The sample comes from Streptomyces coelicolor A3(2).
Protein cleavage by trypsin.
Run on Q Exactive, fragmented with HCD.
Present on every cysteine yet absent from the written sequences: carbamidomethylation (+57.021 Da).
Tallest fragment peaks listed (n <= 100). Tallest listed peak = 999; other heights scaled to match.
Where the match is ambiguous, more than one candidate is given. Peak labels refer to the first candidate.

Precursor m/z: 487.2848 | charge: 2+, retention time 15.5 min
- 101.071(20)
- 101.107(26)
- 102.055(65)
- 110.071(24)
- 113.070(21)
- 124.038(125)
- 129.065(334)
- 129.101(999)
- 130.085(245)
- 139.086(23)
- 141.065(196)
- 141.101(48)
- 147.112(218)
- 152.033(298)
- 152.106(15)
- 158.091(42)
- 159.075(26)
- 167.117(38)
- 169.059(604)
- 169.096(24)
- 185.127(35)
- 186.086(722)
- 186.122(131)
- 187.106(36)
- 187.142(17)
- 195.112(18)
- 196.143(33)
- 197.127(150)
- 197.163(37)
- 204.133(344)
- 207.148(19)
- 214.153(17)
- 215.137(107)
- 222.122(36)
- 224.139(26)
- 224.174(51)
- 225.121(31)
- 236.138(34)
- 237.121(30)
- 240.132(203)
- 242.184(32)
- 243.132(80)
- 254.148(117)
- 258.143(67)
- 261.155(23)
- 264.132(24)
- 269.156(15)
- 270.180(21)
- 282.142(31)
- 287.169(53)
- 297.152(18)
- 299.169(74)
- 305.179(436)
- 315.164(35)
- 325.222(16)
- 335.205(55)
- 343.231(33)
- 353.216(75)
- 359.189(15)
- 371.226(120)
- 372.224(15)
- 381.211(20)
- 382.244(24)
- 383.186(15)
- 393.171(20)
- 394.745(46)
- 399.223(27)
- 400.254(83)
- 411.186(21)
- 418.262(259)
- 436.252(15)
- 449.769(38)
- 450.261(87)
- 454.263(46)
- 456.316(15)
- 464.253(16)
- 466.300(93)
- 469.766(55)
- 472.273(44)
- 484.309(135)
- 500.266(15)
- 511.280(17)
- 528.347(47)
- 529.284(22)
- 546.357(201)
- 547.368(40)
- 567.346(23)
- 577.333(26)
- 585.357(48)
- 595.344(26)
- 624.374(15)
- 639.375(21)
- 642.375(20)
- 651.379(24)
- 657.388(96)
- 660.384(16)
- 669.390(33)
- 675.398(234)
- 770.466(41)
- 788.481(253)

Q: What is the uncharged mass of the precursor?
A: First m/z − 1.00728, then × 2: 972.555 Da.

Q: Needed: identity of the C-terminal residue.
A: Lysine, symbol K.

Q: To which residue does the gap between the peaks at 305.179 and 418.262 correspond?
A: Subtraction gives 113.083, which matches the residue mass of leucine or isoleucine (L/I) (113.084).

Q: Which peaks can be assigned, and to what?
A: 147.112 = y1, 204.133 = y2, 305.179 = y3, 418.262 = y4, 546.357 = y5, 675.398 = y6, 788.481 = y7, 394.745 = y7++, 186.086 = b2, 299.169 = b3, 669.390 = b6, 129.101 = y1-H2O, 130.085 = y1-NH3, 186.122 = y2-H2O, 187.106 = y2-NH3, 287.169 = y3-H2O, 400.254 = y4-H2O, 528.347 = y5-H2O, 657.388 = y6-H2O, 770.466 = y7-H2O, 449.769 = y8-H2O++, 450.261 = y8-NH3++, 169.059 = b2-NH3, 282.142 = b3-NH3, 411.186 = b4-NH3, 651.379 = b6-H2O, 158.091 = a2, 141.065 = internal-TG-H2O, 159.075 = internal-TG, 187.142 = internal-LT-CO, 197.127 = internal-LT-H2O, 215.137 = internal-LT, 225.121 = internal-LE-H2O, 240.132 = internal-EK-H2O, 242.184 = internal-KL, 243.132 = internal-LE, 258.143 = internal-EK, 325.222 = internal-KLT-H2O, 343.231 = internal-KLT, 353.216 = internal-LEK-H2O, 371.226 = internal-LEK, 472.273 = internal-EKLT, 484.309 = internal-LEKL, 101.071 = Imm-Q, 101.107 = Imm-K, 102.055 = Imm-E

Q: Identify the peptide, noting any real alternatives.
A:
  GQLEKLTGK | 99%

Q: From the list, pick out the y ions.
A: y1, y2, y3, y4, y5, y6 and y7.